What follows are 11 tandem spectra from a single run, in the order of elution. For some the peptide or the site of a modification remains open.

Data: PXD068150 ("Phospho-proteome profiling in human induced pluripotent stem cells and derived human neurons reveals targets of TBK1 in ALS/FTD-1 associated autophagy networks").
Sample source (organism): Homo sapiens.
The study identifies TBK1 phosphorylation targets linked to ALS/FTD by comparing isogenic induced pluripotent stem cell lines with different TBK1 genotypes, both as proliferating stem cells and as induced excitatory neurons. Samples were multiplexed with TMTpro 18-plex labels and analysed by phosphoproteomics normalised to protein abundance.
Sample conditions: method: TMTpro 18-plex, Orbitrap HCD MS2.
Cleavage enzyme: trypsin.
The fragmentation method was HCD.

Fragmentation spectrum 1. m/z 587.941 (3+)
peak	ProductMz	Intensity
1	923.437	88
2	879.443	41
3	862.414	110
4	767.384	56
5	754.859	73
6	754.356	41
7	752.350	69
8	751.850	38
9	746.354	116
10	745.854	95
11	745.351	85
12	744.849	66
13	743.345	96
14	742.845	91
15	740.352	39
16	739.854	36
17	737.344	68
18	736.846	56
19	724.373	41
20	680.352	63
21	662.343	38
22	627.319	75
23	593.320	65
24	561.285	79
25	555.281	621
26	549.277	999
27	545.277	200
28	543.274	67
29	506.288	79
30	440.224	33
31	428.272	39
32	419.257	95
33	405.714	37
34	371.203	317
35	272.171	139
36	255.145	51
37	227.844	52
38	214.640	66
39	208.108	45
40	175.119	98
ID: [TMTpro]-NSSSSSS[Phospho]PSERPR, probability 95%
Bonds covered: 9 of 12
Peak assignments: [(175.119, "y1"), (272.171, "y2"), (428.272, "y3"), (214.640, "y3++"), (371.203, "y6++"), (419.257, "b1"), (506.288, "b2"), (593.320, "b3"), (680.352, "b4"), (767.384, "b5"), (255.145, "y2-NH3"), (627.319, "y5-NH3"), (724.373, "y6-NH3"), (405.714, "y7-H3PO4++"), (662.343, "b4-H2O"), (923.437, "b7-H3PO4"), (555.281, "prec-H3PO4+++")]

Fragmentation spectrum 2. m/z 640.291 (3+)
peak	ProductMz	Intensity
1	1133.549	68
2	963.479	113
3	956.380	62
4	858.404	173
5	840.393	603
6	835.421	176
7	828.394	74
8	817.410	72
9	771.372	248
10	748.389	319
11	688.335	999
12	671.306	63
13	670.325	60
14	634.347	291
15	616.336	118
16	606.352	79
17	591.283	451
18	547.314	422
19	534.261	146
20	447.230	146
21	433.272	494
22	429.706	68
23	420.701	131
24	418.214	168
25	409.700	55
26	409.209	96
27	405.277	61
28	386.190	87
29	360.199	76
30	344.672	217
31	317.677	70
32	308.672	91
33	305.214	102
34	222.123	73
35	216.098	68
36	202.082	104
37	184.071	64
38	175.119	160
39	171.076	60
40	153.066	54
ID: [TMTpro]-QNSNSQST[Phospho]PGSSGQR, probability 98%
Bonds covered: 12 of 14; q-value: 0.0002
Peak assignments: [(175.119, "y1"), (360.199, "y3"), (447.230, "y4"), (534.261, "y5"), (591.283, "y6"), (688.335, "y7"), (344.672, "y7++"), (956.380, "y9"), (433.272, "b1"), (547.314, "b2"), (634.347, "b3"), (748.389, "b4"), (835.421, "b5"), (963.479, "b6"), (670.325, "y7-H2O"), (671.306, "y7-NH3"), (771.372, "y8-H3PO4"), (386.190, "y8-H3PO4++"), (858.404, "y9-H3PO4"), (429.706, "y9-H3PO4++"), (616.336, "b3-H2O"), (817.410, "b5-H2O"), (1133.549, "b8-H3PO4"), (405.277, "a1"), (606.352, "a3"), (184.071, "internal-NS-H2O"), (202.082, "internal-NS"), (216.098, "internal-SQ"), (305.214, "whole tag")]

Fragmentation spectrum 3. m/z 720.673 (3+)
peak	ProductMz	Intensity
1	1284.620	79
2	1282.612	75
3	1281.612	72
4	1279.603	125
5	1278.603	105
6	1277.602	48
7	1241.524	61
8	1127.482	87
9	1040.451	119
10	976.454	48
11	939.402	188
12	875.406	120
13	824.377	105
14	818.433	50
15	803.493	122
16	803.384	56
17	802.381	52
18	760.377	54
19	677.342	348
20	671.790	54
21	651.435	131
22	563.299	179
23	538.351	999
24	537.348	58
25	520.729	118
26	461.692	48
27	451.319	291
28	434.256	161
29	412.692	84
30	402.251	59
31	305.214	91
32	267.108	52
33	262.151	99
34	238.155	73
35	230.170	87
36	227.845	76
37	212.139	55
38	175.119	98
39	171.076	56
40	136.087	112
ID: [TMTpro]-EENM[Oxidation]DTSNTS[Phospho]ISK[TMTpro], probability 98%
Bonds covered: 12 of 12; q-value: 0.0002
Peak assignments: [(451.319, "y1"), (538.351, "y2"), (651.435, "y3"), (818.433, "y4"), (434.256, "b1"), (563.299, "b2"), (677.342, "b3"), (824.377, "b4"), (939.402, "b5"), (1040.451, "b6"), (1127.482, "b7"), (1241.524, "b8"), (760.377, "b4-CH4SO"), (875.406, "b5-CH4SO"), (976.454, "b6-CH4SO"), (305.214, "whole tag")]

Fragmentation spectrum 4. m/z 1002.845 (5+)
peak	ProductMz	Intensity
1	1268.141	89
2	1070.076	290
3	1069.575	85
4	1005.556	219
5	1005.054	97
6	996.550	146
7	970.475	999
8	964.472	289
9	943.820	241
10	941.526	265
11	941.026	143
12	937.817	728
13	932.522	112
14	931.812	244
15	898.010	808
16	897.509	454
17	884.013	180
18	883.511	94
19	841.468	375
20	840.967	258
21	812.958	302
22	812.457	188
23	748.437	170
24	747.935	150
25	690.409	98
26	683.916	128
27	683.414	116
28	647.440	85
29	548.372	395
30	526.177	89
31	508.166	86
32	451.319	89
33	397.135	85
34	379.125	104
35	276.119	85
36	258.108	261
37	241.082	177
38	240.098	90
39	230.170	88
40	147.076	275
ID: [TMTpro]-QSGLY[Phospho]DSQNPPTVNNC[Carbamidomethyl]AQDRESPDGSYTEEQSQESEM[Oxidation]K[TMTpro], probability 30% / [TMTpro]-QSGLYDSQNPPTVNNC[Carbamidomethyl]AQDRES[Phospho]PDGSYTEEQSQESEM[Oxidation]K[TMTpro], probability 10% / [TMTpro]-QSGLYDS[Phospho]QNPPTVNNC[Carbamidomethyl]AQDRESPDGSYTEEQSQESEM[Oxidation]K[TMTpro], probability 5% / [TMTpro]-QSGLYDSQNPPTVNNC[Carbamidomethyl]AQDRESPDGSYTEEQSQES[Phospho]EM[Oxidation]K[TMTpro], probability 5%
Peak assignments (top candidate): [(451.319, "y1"), (690.409, "b4")]

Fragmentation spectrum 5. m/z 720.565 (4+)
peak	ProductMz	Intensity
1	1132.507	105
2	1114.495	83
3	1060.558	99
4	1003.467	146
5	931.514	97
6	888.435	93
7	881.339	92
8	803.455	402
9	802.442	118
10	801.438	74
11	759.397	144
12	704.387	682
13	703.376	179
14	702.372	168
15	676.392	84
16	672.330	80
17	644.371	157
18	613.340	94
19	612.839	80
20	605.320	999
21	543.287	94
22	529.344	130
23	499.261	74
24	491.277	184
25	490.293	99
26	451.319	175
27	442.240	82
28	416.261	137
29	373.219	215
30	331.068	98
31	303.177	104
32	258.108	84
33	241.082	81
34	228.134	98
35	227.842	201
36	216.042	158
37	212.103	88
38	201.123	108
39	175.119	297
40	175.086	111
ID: [TMTpro]-K[TMTpro]TSS[Phospho]DDES[Phospho]EEDEDDLLQR, probability 40% / [TMTpro]-K[TMTpro]TS[Phospho]SDDES[Phospho]EEDEDDLLQR, probability 35% / [TMTpro]-K[TMTpro]T[Phospho]SSDDES[Phospho]EEDEDDLLQR, probability 15%
Peak assignments (top candidate): [(175.119, "y1"), (303.177, "y2"), (416.261, "y3"), (529.344, "y4"), (644.371, "y5"), (759.397, "y6"), (888.435, "y7"), (1003.467, "y8"), (1132.507, "y9"), (1114.495, "y9-H2O"), (612.839, "b6-H3PO4++"), (613.340, "b6-H3PO4++ isotope")]

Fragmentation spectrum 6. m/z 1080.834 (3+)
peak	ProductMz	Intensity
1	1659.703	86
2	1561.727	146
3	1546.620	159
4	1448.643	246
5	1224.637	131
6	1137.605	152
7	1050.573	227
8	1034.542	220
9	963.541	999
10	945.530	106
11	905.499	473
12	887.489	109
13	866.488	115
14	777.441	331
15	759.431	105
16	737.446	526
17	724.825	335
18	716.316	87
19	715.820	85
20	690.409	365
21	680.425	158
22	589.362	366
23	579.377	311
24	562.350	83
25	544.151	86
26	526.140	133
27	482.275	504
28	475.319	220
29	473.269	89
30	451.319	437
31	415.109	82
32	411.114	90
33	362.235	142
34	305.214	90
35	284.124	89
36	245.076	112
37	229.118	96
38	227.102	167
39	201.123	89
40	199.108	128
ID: [TMTpro]-GLNTSQES[Phospho]DDDILDESSSPEGTQK[TMTpro], probability 99%
Bonds covered: 18 of 23; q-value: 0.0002
Peak assignments: [(451.319, "y1"), (579.377, "y2"), (680.425, "y3"), (737.446, "y4"), (866.488, "y5"), (963.541, "y6"), (482.275, "y6++"), (1050.573, "y7"), (1137.605, "y8"), (1224.637, "y9"), (362.235, "b1"), (475.319, "b2"), (589.362, "b3"), (690.409, "b4"), (777.441, "b5"), (905.499, "b6"), (1034.542, "b7"), (1546.620, "b11"), (1659.703, "b12"), (562.350, "y2-NH3"), (945.530, "y6-H2O"), (473.269, "y6-H2O++"), (759.431, "b5-H2O"), (887.489, "b6-H2O"), (1448.643, "b11-H3PO4"), (1561.727, "b12-H3PO4"), (199.108, "internal-PE-CO"), (201.123, "internal-DI-CO"), (227.102, "internal-PE"), (229.118, "internal-DI"), (245.076, "internal-DE"), (284.124, "internal-PEG"), (305.214, "whole tag")]

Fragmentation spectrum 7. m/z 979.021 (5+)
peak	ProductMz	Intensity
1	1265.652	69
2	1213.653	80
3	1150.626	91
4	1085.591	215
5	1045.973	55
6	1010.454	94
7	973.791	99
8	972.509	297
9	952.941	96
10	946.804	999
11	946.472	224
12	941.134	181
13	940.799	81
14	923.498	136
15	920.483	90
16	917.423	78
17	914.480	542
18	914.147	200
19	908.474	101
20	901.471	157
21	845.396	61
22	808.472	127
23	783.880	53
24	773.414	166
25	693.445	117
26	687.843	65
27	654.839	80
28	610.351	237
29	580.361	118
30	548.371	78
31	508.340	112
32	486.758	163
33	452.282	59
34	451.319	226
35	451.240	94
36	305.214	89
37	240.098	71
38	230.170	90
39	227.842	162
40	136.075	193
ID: [TMTpro]-FTGYQAIQQQS[Phospho]SSETEGEGGNTADAS[Phospho]SEEEGDRVEEDGK[TMTpro], probability 5% / [TMTpro]-FTGYQAIQQQSS[Phospho]SETEGEGGNTADAS[Phospho]SEEEGDRVEEDGK[TMTpro], probability 5% / [TMTpro]-FTGYQAIQQQSSS[Phospho]ETEGEGGNTADAS[Phospho]SEEEGDRVEEDGK[TMTpro], probability 5% / [TMTpro]-FTGYQAIQQQS[Phospho]S[Phospho]SETEGEGGNTADASSEEEGDRVEEDGK[TMTpro], probability 5%
Peak assignments (top candidate): [(451.319, "y1"), (508.340, "y2"), (654.839, "y9++"), (783.880, "y11++"), (452.282, "b1"), (610.351, "b3"), (773.414, "b4"), (901.471, "b5"), (972.509, "b6"), (1085.591, "b7"), (1213.653, "b8"), (136.075, "immonium Y"), (305.214, "whole tag")]

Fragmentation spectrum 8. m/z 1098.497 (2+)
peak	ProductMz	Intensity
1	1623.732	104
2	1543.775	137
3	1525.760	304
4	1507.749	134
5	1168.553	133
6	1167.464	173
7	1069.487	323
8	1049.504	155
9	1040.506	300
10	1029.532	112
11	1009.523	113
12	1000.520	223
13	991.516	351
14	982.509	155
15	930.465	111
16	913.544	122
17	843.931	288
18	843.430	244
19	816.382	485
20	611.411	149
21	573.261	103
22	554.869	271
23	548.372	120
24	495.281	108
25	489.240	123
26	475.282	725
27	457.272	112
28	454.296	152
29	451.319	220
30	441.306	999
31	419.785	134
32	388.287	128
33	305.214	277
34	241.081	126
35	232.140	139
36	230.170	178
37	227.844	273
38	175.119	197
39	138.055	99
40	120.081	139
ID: [TMTpro]-ST[Phospho]PFIVPSS[Phospho]PTEQEGR, probability 65% / [TMTpro]-S[Phospho]TPFIVPSS[Phospho]PTEQEGR, probability 20% / [TMTpro]-ST[Phospho]PFIVPS[Phospho]SPTEQEGR, probability 5%
Peak assignments (top candidate): [(175.119, "y1"), (232.140, "y2"), (489.240, "y4"), (816.382, "y7"), (1167.464, "y10"), (1623.732, "y14"), (573.261, "b2"), (930.465, "b5"), (1029.532, "b6"), (1069.487, "y10-H3PO4"), (1168.553, "y11-H3PO4"), (1525.760, "y14-H3PO4"), (475.282, "b2-H3PO4"), (1049.504, "prec-H3PO4++"), (120.081, "immonium F"), (305.214, "whole tag")]

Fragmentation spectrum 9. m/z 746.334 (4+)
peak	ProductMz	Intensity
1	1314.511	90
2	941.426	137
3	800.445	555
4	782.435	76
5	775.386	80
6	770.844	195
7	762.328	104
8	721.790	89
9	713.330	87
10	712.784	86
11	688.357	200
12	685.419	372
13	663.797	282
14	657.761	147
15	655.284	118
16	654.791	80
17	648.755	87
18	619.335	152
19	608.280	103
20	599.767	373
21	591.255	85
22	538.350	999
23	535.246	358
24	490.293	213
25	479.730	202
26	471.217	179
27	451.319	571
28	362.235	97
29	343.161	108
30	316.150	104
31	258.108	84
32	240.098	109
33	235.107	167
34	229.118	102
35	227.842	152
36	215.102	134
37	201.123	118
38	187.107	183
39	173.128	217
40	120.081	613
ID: [TMTpro]-GQES[Phospho]SS[Phospho]DQEQVDVESIDFSK[TMTpro], probability 70% / [TMTpro]-GQESS[Phospho]S[Phospho]DQEQVDVESIDFSK[TMTpro], probability 25% / [TMTpro]-GQES[Phospho]S[Phospho]SDQEQVDVESIDFSK[TMTpro], probability 5%
Peak assignments (top candidate): [(451.319, "y1"), (538.350, "y2"), (685.419, "y3"), (800.445, "y4"), (362.235, "b1"), (490.293, "b2"), (619.335, "b3"), (782.435, "y4-H2O"), (688.357, "b4-H3PO4"), (775.386, "b5-H3PO4"), (1314.511, "b9-H3PO4"), (173.128, "internal-SI-CO"), (187.107, "internal-VD-CO"), (201.123, "internal-SI"), (215.102, "internal-VD"), (229.118, "internal-VE"), (235.107, "internal-FS"), (240.098, "internal-QE-H2O"), (258.108, "internal-QE"), (316.150, "internal-VES"), (343.161, "internal-QVD"), (120.081, "immonium F")]

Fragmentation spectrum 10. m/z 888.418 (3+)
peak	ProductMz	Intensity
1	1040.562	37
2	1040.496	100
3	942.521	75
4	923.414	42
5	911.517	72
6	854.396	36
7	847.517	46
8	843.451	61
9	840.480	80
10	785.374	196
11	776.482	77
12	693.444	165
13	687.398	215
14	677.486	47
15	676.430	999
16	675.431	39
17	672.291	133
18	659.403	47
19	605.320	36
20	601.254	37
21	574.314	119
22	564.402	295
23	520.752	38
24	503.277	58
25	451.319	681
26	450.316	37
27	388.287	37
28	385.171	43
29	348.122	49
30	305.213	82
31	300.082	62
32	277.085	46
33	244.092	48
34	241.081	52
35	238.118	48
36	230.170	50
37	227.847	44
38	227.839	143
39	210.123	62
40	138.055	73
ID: [TMTpro]-S[Phospho]EALS[Phospho]SVLDQEEAM[Oxidation]EIK[TMTpro], probability 65% / [TMTpro]-S[Phospho]EALSS[Phospho]VLDQEEAM[Oxidation]EIK[TMTpro], probability 35%
Peak assignments (top candidate): [(451.319, "y1"), (564.402, "y2"), (693.444, "y3"), (840.480, "y4"), (911.517, "y5"), (1040.562, "y6"), (601.254, "b2"), (672.291, "b3"), (785.374, "b4"), (675.431, "y3-H2O"), (776.482, "y4-CH4SO"), (847.517, "y5-CH4SO"), (503.277, "b2-H3PO4"), (574.314, "b3-H3PO4"), (687.398, "b4-H3PO4"), (854.396, "b5-H3PO4"), (1040.496, "b7-H3PO4"), (244.092, "internal-DQ"), (277.085, "internal-M[Oxidation]E"), (348.122, "internal-EAM[Oxidation]"), (305.213, "whole tag")]

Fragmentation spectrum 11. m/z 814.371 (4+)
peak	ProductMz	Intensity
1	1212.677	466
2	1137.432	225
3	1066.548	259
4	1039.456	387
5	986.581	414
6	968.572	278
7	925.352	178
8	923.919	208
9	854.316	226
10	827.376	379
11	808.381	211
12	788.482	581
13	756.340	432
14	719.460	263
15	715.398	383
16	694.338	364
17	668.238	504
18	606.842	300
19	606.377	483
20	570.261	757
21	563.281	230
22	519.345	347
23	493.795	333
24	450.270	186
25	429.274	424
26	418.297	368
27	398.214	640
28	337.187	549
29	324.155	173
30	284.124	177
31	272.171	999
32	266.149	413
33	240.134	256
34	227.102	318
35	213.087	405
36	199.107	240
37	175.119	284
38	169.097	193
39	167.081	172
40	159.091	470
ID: [TMTpro]-ITSIS[Phospho]PTPEPPAALEDNPDAWGDGS[Phospho]PR, probability 98%
Bonds covered: 10 of 26
Peak assignments: [(175.119, "y1"), (272.171, "y2"), (668.238, "y6"), (854.316, "y7"), (925.352, "y8"), (1137.432, "y10"), (418.297, "b1"), (519.345, "b2"), (606.377, "b3"), (719.460, "b4"), (398.214, "y4-H3PO4"), (570.261, "y6-H3PO4"), (756.340, "y7-H3PO4"), (827.376, "y8-H3PO4"), (1039.456, "y10-H3PO4"), (923.919, "y18-H3PO4++"), (788.482, "b5-H3PO4"), (986.581, "b7-H3PO4"), (1066.548, "b7-H2O"), (1212.677, "b9-H3PO4"), (169.097, "internal-PA"), (199.107, "internal-PT"), (213.087, "internal-PD"), (227.102, "internal-PE"), (240.134, "internal-PAA"), (266.149, "internal-PPA"), (284.124, "internal-PDA"), (324.155, "internal-PEP"), (337.187, "internal-PPAA"), (450.270, "internal-PPAAL"), (563.281, "internal-PEPPAA"), (159.091, "immonium W")]